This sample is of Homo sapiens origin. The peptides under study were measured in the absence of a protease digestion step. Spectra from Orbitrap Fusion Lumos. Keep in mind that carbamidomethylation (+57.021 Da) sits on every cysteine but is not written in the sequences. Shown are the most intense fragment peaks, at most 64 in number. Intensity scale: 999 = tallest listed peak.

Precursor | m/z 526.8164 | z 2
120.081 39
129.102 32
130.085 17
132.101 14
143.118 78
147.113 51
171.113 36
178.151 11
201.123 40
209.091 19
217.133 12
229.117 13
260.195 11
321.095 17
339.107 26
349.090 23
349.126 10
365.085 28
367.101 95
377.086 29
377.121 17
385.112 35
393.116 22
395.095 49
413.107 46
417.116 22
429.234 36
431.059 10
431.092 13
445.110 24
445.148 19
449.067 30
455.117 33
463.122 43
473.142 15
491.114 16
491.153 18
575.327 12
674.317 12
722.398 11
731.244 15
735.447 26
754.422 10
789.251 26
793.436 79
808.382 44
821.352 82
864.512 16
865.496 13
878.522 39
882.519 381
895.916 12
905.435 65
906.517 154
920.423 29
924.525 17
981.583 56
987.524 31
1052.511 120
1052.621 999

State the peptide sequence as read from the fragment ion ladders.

The precursor at m/z 526.8164, charge 2+, has a neutral mass of 1051.618 Da.

y series, reading in from the C-terminus, initial value water plus a proton (19.018):
y1 147.113: +128.095 = K
y2 260.195: +113.082 = L/I
y? 735.447: +475.252 = an unassigned stretch
y? 882.519: +147.072 = F
y? 981.583: +99.064 = V
Taking the last y ion from MH+ leaves 71.04 = A

Reading the b ions from the N-terminus, with a proton (1.007) as the start:
b2 171.113: +170.106 = a gap consistent with A + V, or G + L/I
b? 575.327: +404.214 = an unassigned stretch
b? 722.398: +147.071 = F
b? 793.436: +71.038 = A
b? 906.517: +113.081 = L/I
From the last b ion up to MH+ less water: 128.10 = K

Joining the ladders at b 575.327 and y 735.447: 257.14 = a gap consistent with E + K, or R + T

Together the steps give AVF<257.14>FALK, with each open stretch written as its mass. L stands for leucine or isoleucine, which have the same mass.

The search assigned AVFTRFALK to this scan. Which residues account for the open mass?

Gap 257.14 -> TR (257.149)
Calculated mass 1051.618 Da; observed 1051.618 Da.

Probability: 99%
Assignments: y1 147.11; y2 260.20; y6 735.45; y7 882.52; y8 981.58; b2 171.11; b5 575.33; b6 722.40; b7 793.44; b8 906.52; y1-H2O 129.10; y1-NH3 130.09; y7-H2O 864.51; y7-NH3 865.50; a2 143.12; a8 878.52; p 1052.62; Imm-F 120.08